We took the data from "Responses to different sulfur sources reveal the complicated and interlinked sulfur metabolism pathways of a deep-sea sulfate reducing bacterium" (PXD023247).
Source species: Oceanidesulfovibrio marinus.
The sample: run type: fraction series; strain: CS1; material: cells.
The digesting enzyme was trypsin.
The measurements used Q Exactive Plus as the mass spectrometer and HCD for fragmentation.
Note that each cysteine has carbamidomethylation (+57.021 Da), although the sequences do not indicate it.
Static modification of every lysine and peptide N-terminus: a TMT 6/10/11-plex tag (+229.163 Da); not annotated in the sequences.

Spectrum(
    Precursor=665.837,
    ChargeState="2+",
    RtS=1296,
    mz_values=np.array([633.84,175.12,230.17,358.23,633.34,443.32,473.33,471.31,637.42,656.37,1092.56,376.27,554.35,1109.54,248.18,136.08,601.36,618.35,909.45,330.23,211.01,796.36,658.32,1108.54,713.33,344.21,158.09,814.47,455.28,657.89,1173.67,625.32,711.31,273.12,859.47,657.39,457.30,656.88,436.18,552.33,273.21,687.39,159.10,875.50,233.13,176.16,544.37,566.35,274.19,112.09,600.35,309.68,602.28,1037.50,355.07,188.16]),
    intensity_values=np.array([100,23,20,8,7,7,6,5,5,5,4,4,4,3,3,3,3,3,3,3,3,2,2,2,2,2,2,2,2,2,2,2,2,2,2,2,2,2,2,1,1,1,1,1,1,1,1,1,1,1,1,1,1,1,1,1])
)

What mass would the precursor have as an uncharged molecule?
Neutral mass = 2 × (m/z − 1.00728) = 1329.659 Da.

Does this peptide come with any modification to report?
Yes, namely oxidation on M3.

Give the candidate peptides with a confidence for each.
QIM[Oxidation]PYYDR, almost certain

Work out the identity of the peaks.
633.84 = precursor-64^2 | 175.12 = y1 | 230.17 = whole tag | 358.23 = b1 | 443.32 = a2 | 471.31 = b2 | 1092.56 = b7-64 | 554.35 = b3-64 | 136.08 = imm(Y) | 618.35 = b3 | 909.45 = y7-64 | 330.23 = a1 | 796.36 = y6-64 | 713.33 = y5 | 158.09 = y1-17 | 814.47 = b5-64 | 273.12 = y2-17 | 436.18 = y3-17 | 112.09 = imm(R-17)